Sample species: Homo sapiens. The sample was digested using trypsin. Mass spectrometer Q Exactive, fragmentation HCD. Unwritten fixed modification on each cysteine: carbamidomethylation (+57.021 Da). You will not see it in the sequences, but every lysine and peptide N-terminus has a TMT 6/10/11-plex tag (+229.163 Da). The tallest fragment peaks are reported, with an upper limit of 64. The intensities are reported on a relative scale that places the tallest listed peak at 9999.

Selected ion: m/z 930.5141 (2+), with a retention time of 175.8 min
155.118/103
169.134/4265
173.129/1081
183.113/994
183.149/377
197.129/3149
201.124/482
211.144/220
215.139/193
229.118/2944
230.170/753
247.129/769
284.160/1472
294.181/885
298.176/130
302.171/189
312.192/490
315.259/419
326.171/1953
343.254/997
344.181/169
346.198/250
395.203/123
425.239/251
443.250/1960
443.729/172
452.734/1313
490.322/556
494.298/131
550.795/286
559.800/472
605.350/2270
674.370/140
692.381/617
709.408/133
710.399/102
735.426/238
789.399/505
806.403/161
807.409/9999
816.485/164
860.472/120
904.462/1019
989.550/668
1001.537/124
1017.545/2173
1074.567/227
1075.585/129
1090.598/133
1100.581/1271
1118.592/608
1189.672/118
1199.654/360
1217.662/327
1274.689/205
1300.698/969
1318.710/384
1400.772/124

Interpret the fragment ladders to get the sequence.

Precursor record: m/z 930.5141 | charge 2+ | neutral mass 1859.014 Da.

In the y series, reading runs from the C-terminus and begins at water plus a proton (19.018):
y2 247.129: +228.111 = a gap that could be D + L/I, or E + V, or M + P
y3 346.198: +99.069 = V
y4 443.250: +97.052 = P
From the last y ion to the intact peptide (MH+): 1416.77 = an open gap

b ladder as read from the N-terminus, with a proton (1.007) as the base:
b1 343.254: +342.247 = L/I with the terminal +229.16
b2 490.322: +147.068 = F
b3 605.350: +115.028 = D
b4 692.381: +87.031 = S
b5 807.409: +115.028 = D
b6 904.462: +97.053 = P
b7 1017.545: +113.083 = L/I
b8 1118.592: +101.047 = T
b9 1217.662: +99.070 = V
b10 1318.710: +101.048 = T

Joining the ladders at b 1318.710 and y 443.250: 99.07 = V

Partial sequence: LFDSDPLTVTVPV<228.111>. L is written for L/I.

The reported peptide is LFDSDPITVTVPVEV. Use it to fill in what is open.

228.111: EV, 228.111 by calculation
Total: 1859.013 Da calculated, 1859.014 Da from the precursor.

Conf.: 0.99
Labelled peaks:
mz,ion
807.409,b5
169.134,int VP-28
197.129,int VP
229.118,y2-18
605.350,b3
1017.545,b7
443.250,y4
326.171,int DPI
284.160,int TVT-18
1100.581,b8-18
173.129,int TV-28
904.462,b6
343.254,b1
183.113,int TV-18
1300.698,b10-18
294.181,int PIT-18
247.129,y2
230.170,cleaved tag
989.550,a7
692.381,b4
1118.592,b8
490.322,b2
789.399,b5-18
312.192,int PIT
201.124,int TV
315.259,a1
1318.710,b10
183.149,int PI-28
1199.654,b9-18
1217.662,b9
425.239,y4-18
346.198,y3
211.144,int PI
215.139,int IT
302.171,int TVT
674.370,b4-18
1090.598,a8
298.176,int TVP
1189.672,a9